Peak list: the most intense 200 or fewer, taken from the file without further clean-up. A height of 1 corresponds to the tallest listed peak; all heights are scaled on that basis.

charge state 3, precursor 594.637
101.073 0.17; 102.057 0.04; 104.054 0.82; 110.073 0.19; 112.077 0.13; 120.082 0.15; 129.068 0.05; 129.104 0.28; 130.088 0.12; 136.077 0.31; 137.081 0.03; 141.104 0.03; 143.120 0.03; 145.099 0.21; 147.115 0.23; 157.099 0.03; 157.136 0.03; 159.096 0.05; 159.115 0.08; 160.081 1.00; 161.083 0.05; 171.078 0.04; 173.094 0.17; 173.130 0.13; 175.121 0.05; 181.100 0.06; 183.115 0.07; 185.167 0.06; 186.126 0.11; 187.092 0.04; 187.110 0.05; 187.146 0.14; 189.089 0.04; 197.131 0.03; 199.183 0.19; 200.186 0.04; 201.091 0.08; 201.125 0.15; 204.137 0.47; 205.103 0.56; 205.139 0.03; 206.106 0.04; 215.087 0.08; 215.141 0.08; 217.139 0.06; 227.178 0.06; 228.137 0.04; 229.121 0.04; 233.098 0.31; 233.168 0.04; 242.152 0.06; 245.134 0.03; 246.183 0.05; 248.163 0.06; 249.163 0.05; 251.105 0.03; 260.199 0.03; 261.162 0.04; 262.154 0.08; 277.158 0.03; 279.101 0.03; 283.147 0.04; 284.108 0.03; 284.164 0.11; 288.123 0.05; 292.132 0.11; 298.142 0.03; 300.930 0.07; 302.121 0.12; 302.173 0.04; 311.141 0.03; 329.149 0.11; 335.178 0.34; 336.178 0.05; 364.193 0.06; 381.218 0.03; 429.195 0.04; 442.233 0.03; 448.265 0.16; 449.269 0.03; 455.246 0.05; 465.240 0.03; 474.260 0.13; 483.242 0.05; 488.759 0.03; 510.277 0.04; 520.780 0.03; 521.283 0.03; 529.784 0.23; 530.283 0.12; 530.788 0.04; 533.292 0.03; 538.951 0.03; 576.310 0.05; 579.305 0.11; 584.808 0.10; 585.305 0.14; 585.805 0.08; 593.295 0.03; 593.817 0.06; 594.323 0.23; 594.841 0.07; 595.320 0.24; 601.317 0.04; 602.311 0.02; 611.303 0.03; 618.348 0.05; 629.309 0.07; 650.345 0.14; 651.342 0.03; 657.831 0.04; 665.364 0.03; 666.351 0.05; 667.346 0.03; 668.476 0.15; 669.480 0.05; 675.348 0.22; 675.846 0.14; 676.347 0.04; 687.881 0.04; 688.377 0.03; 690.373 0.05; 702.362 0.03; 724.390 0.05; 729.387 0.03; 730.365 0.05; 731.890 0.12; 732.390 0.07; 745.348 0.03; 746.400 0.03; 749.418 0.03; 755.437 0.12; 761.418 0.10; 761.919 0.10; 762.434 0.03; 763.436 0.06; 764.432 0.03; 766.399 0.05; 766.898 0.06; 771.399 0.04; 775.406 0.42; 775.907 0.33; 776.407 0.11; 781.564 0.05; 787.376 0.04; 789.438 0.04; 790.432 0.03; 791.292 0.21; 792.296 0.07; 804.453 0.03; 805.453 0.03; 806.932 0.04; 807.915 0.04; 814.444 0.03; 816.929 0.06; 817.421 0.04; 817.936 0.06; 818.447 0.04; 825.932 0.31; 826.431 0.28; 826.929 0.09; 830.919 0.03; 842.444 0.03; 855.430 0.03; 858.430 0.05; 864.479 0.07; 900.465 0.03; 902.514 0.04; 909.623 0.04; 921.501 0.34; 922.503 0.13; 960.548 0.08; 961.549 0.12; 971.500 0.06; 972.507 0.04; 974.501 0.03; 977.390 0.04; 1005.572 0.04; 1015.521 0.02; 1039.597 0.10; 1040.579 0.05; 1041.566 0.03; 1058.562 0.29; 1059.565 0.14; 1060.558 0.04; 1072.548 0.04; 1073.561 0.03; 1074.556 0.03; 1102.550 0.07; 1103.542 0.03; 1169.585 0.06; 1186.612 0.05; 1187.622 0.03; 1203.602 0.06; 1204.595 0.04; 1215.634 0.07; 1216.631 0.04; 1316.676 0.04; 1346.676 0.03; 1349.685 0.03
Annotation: 147.115 is y1 +K; 204.137 is y2 +G; 335.178 is y3 +M; 448.265 is y4 +L; 579.305 is y5 +M; 650.345 is y6 +A; 763.436 is y7 +L; 864.479 is y8 +T; 921.501 is y9 +G; 1058.562 is y10 +H; 529.784 is y10²⁺; 1186.612 is y11 +Q; 1349.685 is y12 +Y; 675.348 is y12²⁺; 731.890 is y13²⁺ +L; 775.406 is y14²⁺ +S; 825.932 is y15²⁺ +T; 233.098 is b2 +MT; 1203.602 is b11; 129.104 is y1-H2O; 130.088 is y1-NH3; 186.126 is y2-H2O; 187.110 is y2-NH3; 746.400 is y7-NH3; 520.780 is y10-H2O²⁺; 1169.585 is y11-NH3; 584.808 is y11-H2O²⁺; 585.305 is y11-NH3²⁺; 766.399 is y14-H2O²⁺; 766.898 is y14-NH3²⁺; 816.929 is y15-H2O²⁺; 215.087 is b2-H2O; 302.121 is b3-H2O; 205.103 is a2; 171.078 is internal TS-H2O; 173.130 is internal SL-CO; 183.115 is internal SL-H2O; 187.146 is internal TL-CO; 189.089 is internal TS; 197.131 is internal TL-H2O; 201.125 is internal SL; 215.141 is internal TL; 217.139 is internal ML-CO; 245.134 is internal ML; 249.163 is internal LY-CO; 277.158 is internal LY; 284.164 is internal TSL-H2O; 292.132 is internal YQ; 302.173 is internal TSL; 364.193 is internal SLY; 429.195 is internal YQH; 465.240 is internal TSLY; 101.073 is Imm-Q; 104.054 is Imm-M; 110.073 is Imm-H; 136.077 is Imm-Y; 137.081 is Imm-Y iso1; 205.139 is y2 iso1; 206.106 is a2 iso1; 449.269 is y4 iso1; 521.283 is y10-H2O²⁺ iso1; 530.283 is y10²⁺ iso1; 530.788 is y10²⁺ iso2; 585.805 is y11-NH3²⁺ iso1; 675.846 is y12²⁺ iso1; 676.347 is y12²⁺ iso2; 732.390 is y13²⁺ iso1; 775.907 is y14²⁺ iso1; 776.407 is y14²⁺ iso2; 826.431 is y15²⁺ iso1; 826.929 is y15²⁺ iso2; 922.503 is y9 iso1; 1059.565 is y10 iso1; 1187.622 is y11 iso1; 1204.595 is b11 iso1
Best candidate: MTSLYQHGTLAMLMGK (99%)
Monoisotopic mass: 1780.8674 Da
Bonds covered: 15 of 15
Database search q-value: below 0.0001
Observed mass: 1780.889 Da
Order not fixed by the main ion series: none

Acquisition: The sample: material: bacterial cells; medium: meat simulation medium; time: exponential growth phase. Enzyme used for proteolysis: trypsin. Run on Q Exactive HF-X, fragmented with HCD.